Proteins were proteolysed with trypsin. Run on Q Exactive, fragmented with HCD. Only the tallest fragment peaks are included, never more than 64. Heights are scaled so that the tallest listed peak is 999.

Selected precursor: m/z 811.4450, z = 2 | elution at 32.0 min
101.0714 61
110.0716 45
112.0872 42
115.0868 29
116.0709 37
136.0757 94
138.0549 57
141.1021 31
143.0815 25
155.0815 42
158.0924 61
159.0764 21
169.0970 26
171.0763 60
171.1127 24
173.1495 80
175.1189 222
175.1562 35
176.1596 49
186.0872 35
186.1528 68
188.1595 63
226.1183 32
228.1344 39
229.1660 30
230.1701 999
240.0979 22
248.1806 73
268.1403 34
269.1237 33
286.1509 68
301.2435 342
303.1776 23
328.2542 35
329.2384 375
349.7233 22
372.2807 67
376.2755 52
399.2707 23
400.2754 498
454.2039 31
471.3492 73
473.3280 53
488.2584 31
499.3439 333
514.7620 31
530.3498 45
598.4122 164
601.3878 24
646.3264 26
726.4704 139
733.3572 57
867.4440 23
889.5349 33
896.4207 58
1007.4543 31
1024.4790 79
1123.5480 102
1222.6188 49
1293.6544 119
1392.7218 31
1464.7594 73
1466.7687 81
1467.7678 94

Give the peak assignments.
101.0714 [imm Q]; 112.0872 [imm R-17]; 136.0757 [imm Y]; 158.0924 [y1-17]; 159.0764 [int. GT]; 171.1127 [int. AV]; 175.1189 [y1]; 186.0872 [int. GQ]; 228.1344 [int. VQ]; 230.1701 [whole tag]; 286.1509 [y2-17]; 301.2435 [a1]; 303.1776 [y2]; 329.2384 [b1]; 372.2807 [a2]; 400.2754 [b2]; 471.3492 [a3]; 488.2584 [y4]; 499.3439 [b3]; 598.4122 [b4]; 646.3264 [y6]; 726.4704 [b5]; 733.3572 [y7]; 889.5349 [b6]; 896.4207 [y8]; 1007.4543 [y9-17]; 1024.4790 [y9]; 1123.5480 [y10]; 1222.6188 [y11]; 1293.6544 [y12]

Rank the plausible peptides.
(+229.16)-VAVVQYSGTGQQR (secure)

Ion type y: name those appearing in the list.
y1, y2, y4, y6, y7, y8, y9, y10, y11 and y12.

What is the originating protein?
Collagen alpha-1(VI) chain (COL6A1, P12109), residues 873 to 885.

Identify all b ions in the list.
b1, b2, b3, b4, b5 and b6.

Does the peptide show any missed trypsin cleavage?
No.